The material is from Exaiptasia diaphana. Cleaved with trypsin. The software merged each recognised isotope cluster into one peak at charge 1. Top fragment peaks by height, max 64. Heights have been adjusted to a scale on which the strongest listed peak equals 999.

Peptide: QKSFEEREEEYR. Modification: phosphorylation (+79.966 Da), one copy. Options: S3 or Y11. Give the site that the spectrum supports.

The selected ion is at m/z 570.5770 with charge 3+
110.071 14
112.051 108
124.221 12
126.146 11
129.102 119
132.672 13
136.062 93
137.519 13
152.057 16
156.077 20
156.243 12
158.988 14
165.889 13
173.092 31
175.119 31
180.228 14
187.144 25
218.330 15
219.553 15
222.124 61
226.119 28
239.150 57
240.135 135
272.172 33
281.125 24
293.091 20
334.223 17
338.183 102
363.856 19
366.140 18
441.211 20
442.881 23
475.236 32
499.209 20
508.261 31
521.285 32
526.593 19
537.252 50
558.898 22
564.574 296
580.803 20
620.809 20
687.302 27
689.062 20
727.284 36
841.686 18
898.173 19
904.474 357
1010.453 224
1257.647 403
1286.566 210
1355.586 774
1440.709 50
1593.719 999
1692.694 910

S3 fits y2 at 338.183, y7 at 1010.453 and y9 at 1286.566; the alternative, Y11, fails to. The modification lies on S3, hence QKS[Phospho]FEEREEEYR.

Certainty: 0.99
Peak assignments:
y10-H3PO4: 1355.586
precursor-H2O+++: 564.574
y7: 1010.453
y9: 1286.566
b2-NH3: 240.135
y2: 338.183
b2-H2O: 239.150
y10++: 727.284
y1: 175.119
y6++: 441.211